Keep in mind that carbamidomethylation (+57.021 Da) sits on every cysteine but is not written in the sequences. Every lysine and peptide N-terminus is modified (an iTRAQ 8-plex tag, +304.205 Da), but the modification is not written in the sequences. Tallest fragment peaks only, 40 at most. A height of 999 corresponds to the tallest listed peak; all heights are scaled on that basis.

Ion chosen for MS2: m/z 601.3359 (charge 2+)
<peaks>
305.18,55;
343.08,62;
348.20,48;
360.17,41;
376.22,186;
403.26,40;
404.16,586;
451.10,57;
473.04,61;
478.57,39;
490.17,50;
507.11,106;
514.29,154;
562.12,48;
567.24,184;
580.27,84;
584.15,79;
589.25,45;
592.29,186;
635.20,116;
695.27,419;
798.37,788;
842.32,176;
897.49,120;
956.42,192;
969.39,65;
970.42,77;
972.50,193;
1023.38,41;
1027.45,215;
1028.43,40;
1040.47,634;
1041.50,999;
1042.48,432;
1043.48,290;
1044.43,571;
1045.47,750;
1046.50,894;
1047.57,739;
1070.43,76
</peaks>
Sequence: VYQFNAR
Estimated confidence: secure, 99%
Cleavages seen: 6 of 6
Protein: Ribosome assembly protein SQT1 (SQT1, P35184)
Order not shown by the fragments: none
Fragment ions: y3-NH3 at 343.08; y3 at 360.17; a1 at 376.22; b1 at 404.16; y4-NH3 at 490.17; y4 at 507.11; b2 at 567.24; parent-H2O++ at 592.29; y5 at 635.20; b3 at 695.27; y6 at 798.37; b4 at 842.32; b5 at 956.42; b6 at 1027.45; b6 iso1 at 1028.43

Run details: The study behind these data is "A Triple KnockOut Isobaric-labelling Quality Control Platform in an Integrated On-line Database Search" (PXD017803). This sample is of Saccharomyces cerevisiae origin. The proteins underwent trypsin digestion. Fragmentation | CID. Low-resolution MS/MS; allow 0.5 m/z on fragment masses.